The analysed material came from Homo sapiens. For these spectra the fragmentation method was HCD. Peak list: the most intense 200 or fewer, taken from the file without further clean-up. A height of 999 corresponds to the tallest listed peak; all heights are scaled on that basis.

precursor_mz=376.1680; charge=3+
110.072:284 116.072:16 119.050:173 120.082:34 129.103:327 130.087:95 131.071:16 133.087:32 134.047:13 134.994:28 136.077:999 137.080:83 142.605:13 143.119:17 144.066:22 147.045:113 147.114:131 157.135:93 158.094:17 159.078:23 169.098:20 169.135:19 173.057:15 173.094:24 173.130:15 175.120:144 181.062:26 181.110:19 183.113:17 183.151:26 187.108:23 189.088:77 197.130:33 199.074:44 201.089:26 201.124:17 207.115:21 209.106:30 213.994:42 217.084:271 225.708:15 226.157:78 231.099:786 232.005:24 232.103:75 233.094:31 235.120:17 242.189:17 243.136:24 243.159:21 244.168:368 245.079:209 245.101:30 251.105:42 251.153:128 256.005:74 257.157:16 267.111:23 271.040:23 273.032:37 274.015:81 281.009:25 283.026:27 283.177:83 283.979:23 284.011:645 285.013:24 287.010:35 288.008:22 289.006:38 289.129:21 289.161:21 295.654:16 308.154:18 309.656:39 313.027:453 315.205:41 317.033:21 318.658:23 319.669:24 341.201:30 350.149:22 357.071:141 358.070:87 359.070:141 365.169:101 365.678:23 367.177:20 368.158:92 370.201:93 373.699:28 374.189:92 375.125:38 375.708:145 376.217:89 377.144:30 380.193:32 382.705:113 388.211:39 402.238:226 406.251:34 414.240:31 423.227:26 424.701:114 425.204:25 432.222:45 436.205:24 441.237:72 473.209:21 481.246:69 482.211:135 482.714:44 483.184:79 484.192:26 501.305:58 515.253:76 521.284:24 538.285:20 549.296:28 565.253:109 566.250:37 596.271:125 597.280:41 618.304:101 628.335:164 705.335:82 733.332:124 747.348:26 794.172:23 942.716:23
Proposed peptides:
#1 YDTEHLHPD, 99%
Modifications: none | Monoisotopic mass: 1125.4727 Da | Share of listed intensity explained: 31% | Cleavages seen: 8 of 8 | Protein match: Multifunctional procollagen lysine hydroxylase and glycosyltransferase LH3 (PLOD3, O60568) | Position in protein: 521-529 | Taxon: Homo sapiens | Measured neutral mass: 1125.482 Da
Peak assignments: y1 134.05, y2 231.10, y3 368.16, y4 481.25, y5 618.30, y5^2 309.66, y6 747.35, y7^2 424.70, y8^2 482.21, y3-18 350.15, y6-18^2 365.17, y8-18^2 473.21, a2 251.11, int. EHL 380.19, int. HLH 388.21, int. DTEH 483.18, Imm-H 110.07, Imm-Y 136.08, Imm-Y iso1 137.08, y2 iso1 232.10, y7^2 iso1 425.20, y8^2 iso1 482.71, int. DTEH iso1 484.19